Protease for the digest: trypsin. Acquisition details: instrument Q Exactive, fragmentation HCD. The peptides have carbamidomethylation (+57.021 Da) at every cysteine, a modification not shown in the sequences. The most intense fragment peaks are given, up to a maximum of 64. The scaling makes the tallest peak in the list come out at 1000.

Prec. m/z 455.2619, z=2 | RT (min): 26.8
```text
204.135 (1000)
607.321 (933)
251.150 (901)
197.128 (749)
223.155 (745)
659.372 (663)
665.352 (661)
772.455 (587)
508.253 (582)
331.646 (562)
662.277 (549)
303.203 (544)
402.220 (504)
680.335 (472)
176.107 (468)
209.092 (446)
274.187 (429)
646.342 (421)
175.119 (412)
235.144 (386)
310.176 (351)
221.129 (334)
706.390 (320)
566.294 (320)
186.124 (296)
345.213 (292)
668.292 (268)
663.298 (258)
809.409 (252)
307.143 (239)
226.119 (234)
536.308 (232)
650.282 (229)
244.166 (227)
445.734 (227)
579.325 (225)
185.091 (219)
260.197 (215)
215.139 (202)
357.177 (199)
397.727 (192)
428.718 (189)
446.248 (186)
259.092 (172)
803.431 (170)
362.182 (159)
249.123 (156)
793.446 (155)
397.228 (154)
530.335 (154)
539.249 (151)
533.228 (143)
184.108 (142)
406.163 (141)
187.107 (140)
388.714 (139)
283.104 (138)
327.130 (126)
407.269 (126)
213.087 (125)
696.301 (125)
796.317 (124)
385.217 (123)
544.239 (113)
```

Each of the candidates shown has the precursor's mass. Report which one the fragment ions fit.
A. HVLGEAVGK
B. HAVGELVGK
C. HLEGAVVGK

Choose C, HLEGAVVGK. How many b and y ions does each candidate match? 5 for A, 5 for B and 9 for C.

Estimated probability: 0.99
Explained peaks:
ion	m/z
y(2)-H2O	186.124
y(2)-NH3	187.107
y(2)	204.135
a(2)	223.155
b(2)	251.150
y(3)	303.203
int(EGAV)	357.177
b(3)-H2O	362.182
b(5)	508.253
y(6)	530.335
a(6)	579.325
b(6)	607.321
y(7)	659.372
b(7)	706.390
y(8)	772.455